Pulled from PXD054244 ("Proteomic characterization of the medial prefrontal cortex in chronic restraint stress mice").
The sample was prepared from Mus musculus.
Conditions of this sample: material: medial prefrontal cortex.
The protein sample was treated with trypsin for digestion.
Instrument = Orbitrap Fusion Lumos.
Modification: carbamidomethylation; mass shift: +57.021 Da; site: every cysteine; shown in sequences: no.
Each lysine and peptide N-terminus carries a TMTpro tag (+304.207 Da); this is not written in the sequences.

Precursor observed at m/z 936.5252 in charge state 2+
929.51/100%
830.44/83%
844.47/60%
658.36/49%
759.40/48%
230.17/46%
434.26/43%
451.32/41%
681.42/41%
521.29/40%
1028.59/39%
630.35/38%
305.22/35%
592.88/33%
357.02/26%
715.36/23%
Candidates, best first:
1. ESHTAVVYTEK, 99%
Modifications: only the fixed ones
Intensity explained: 83%
Bond coverage: 9 of 10
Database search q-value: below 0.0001
Protein match: Host cell factor 1 (Hcfc1, Q61191)
Location: 201-211
Species: Mus musculus
Peak annotations:
451.32 → y1
681.42 → y3
844.47 → y4
434.26 → b1
521.29 → b2
658.36 → b3
759.40 → b4
830.44 → b5
929.51 → b6
1028.59 → b7
630.35 → a3
305.22 → cleaved tag